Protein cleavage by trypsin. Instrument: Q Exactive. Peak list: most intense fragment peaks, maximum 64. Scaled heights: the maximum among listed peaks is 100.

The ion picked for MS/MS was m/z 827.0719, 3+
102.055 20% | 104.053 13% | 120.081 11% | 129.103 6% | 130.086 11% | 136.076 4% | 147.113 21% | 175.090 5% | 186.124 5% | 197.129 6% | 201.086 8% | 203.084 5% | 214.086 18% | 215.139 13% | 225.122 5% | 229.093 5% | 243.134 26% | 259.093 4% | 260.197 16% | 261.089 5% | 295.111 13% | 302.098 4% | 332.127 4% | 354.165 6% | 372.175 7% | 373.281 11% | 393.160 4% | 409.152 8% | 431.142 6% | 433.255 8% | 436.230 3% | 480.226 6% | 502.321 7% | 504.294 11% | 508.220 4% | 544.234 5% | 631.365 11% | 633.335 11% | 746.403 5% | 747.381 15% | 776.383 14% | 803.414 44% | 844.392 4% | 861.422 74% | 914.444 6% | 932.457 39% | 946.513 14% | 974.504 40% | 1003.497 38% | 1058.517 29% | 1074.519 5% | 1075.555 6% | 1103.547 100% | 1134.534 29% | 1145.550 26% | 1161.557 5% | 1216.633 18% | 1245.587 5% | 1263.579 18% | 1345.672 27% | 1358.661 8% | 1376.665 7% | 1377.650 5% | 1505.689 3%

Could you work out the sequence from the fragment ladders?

The precursor at m/z 827.0719, charge 3+, has a neutral mass of 2478.194 Da.

From a start of water plus a proton (19.018), the y ions read from the C-terminal end:
y1 147.113: +128.095 = K
y2 260.197: +113.084 = L/I
y3 373.281: +113.084 = L/I
y4 502.321: +129.040 = E
y5 631.365: +129.044 = E
y7 803.414: +172.049 = a gap, perhaps D + G
y8 932.457: +129.043 = E
y9 1003.497: +71.040 = A
y10 1134.534: +131.037 = M
y11 1263.579: +129.045 = E
y12 1376.665: +113.086 = L/I
y13 1505.689: +129.024 = E
From the last y ion up to MH+: 973.51 = unidentified residues

b ions read from the N-terminal end; the starting point is a proton (1.007):
b ion 433.255: +432.248 = unidentified residues
b ion 504.294: +71.039 = A
b ion 633.335: +129.041 = E
b ion 747.381: +114.046 = N
b ion 861.422: +114.041 = N
b ion 974.504: +113.082 = L/I
b ion 1103.547: +129.043 = E
b ion 1216.633: +113.086 = L/I
b ion 1345.672: +129.039 = E

Partial sequence: <gap 432.248>AENNLELEMAE<gap 172.049>EELLK. I and L are not distinguished.

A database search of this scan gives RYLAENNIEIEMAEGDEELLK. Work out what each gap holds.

RYL accounts for the 432.248 gap (calc. 432.249).
GD accounts for the 172.049 gap (calc. 172.048).
Its calculated mass is 2478.195 Da, and the precursor gives 2478.194.

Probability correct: 99%
Fragment ions:
| m/z | ion |
|---|---|
| 147.113 | y1 |
| 260.197 | y2 |
| 373.281 | y3 |
| 502.321 | y4 |
| 631.365 | y5 |
| 803.414 | y7 |
| 932.457 | y8 |
| 1003.497 | y9 |
| 1134.534 | y10 |
| 1263.579 | y11 |
| 1376.665 | y12 |
| 1505.689 | y13 |
| 433.255 | b3 |
| 504.294 | b4 |
| 633.335 | b5 |
| 747.381 | b6 |
| 861.422 | b7 |
| 974.504 | b8 |
| 1103.547 | b9 |
| 1216.633 | b10 |
| 1345.672 | b11 |
| 129.103 | y1-H2O |
| 130.086 | y1-NH3 |
| 914.444 | y8-H2O |
| 1358.661 | y12-H2O |
| 844.392 | b7-NH3 |
| 946.513 | a8 |
| 1075.555 | a9 |
| 175.090 | int(MA-CO) |
| 201.086 | int(AE) |
| 203.084 | int(MA) |
| 215.139 | int(IE-CO) |
| 225.122 | int(IE-H2O) |
| 229.093 | int(NN) |
| 243.134 | int(IE) |
| 259.093 | int(EE) |
| 261.089 | int(EM) |
| 302.098 | int(EGD) |
| 332.127 | int(EMA) |
| 354.165 | int(EIE-H2O) |
| 372.175 | int(EIE) |
| 431.142 | int(EGDE) |
| 102.055 | E immonium |
| 104.053 | M immonium |
| 136.076 | Y immonium |